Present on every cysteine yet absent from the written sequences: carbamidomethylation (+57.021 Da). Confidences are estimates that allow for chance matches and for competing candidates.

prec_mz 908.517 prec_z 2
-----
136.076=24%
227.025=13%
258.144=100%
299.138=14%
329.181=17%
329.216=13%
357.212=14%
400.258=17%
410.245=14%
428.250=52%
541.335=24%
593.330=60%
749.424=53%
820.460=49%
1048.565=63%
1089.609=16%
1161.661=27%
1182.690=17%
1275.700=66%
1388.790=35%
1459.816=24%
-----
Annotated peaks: 593.330 = y5, 749.424 = y7 +GV, 820.460 = y8 +A, 1048.565 = y10 +DL, 1161.661 = y11 +L, 1275.700 = y12 +N, 1388.790 = y13 +L, 1459.816 = y14 +A, 258.144 = b3 +SGL, 357.212 = b4 +V, 428.250 = b5 +A, 541.335 = b6 +L, 410.245 = b5-H2O, 329.216 = a4, 400.258 = a5
Likeliest peptide: SGLVALNLDLAGVAEFVK (very strong)
Mods: none
Molecular formula: C83H138N20O25
Calculated mass: 1815.0142 Da
Bonds covered: 9 of 17
Protein: ATP citrate synthase (LOC101261460, A0A3Q7EPC2)
Position in protein: 69-86
Species: Solanum lycopersicum
Order not shown by the fragments: S1-L3, D9-L10, G12-V13, A14-K18

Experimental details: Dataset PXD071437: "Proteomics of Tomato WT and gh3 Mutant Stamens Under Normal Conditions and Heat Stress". Sample from Solanum lycopersicum. Digest: trypsin. The measurements were made on Q Exactive.